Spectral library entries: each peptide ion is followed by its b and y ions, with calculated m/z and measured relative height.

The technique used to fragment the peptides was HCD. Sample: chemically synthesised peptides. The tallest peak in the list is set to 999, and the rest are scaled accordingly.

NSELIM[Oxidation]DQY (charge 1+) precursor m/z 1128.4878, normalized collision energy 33
182.081 30 y1
202.082 689 b2
310.140 110 y2
331.125 999 b3
425.167 40 y3
444.209 679 b4
557.293 110 b5
572.202 140 y4
685.286 50 y5
704.328 40 b6

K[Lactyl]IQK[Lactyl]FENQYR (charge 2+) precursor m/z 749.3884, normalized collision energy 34
175.119 243 y1
314.207 244 b2
338.182 103 y2
428.701 10 y6 2+
442.266 177 b3
466.241 74 y3
528.759 13 y7 2+
580.284 236 y4
592.788 22 y8 2+
642.382 56 b4
709.326 282 y5
856.395 668 y6
1056.511 554 y7
1184.569 999 y8
1297.654 177 y9

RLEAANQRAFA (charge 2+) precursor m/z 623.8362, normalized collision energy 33
237.123 380 y2
270.192 110 b2
308.160 40 y3
328.180 50 b6 2+
392.209 60 b7 2+
399.235 430 b3
464.262 60 y4
470.260 999 b8 2+
505.778 250 b9 2+
541.309 320 b5
579.312 340 b10 2+
592.320 100 y5
655.352 360 b6
706.363 80 y6
777.400 170 y7
783.411 240 b7
848.437 470 y8
977.480 330 y9
1090.564 330 y10

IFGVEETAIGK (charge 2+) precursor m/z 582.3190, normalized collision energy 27
147.113 20 y1
204.134 60 y2
261.160 250 b2
317.218 30 y3
318.181 110 b3
388.255 20 y4
417.250 30 b4
423.732 10 y8 2+
489.303 30 y5
525.777 170 y10 2+
546.292 10 b5
618.346 50 y6
747.388 280 y7
846.457 60 y8
847.420 30 b8
903.478 999 y9
960.504 10 b9
1050.547 230 y10

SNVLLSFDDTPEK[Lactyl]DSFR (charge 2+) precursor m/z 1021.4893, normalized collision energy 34
175.119 306 y1
202.082 661 b2
301.151 999 b3
409.219 252 y3
414.235 325 b4
524.246 97 y4
527.319 69 b5
724.362 92 y5
950.458 470 y7
1051.505 436 y8
1166.532 271 y9
1281.559 207 y10
1428.628 269 y11
1515.660 618 y12
1628.744 209 y13

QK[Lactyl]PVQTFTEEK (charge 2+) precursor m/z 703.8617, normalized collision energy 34
147.113 135 y1
276.155 259 y2
329.182 291 b2
405.198 37 y3
426.235 129 b3
441.714 7 y7 2+
506.246 155 y4
525.303 7 b4
539.774 85 y9 2+
639.832 15 y10 2+
653.314 124 y5
653.362 5 b5
754.362 206 y6
882.420 209 y7
981.489 92 y8
1078.542 999 y9
1260.611 8 b10
1278.658 11 y10

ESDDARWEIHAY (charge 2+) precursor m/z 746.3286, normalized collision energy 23
182.081 30 y1
253.118 60 y2
390.177 230 y3
447.136 10 b4
503.261 100 y4
523.264 130 y8 2+
551.744 10 b9 2+
580.778 80 y9 2+
620.273 999 b10 2+
632.304 20 y5
638.291 20 y10 2+
655.792 919 b11 2+
674.274 30 b6
681.807 70 y11 2+
818.383 20 y6
860.353 10 b7
974.484 10 y7
989.396 160 b8
1045.521 30 y8
1102.480 400 b9
1239.539 50 b10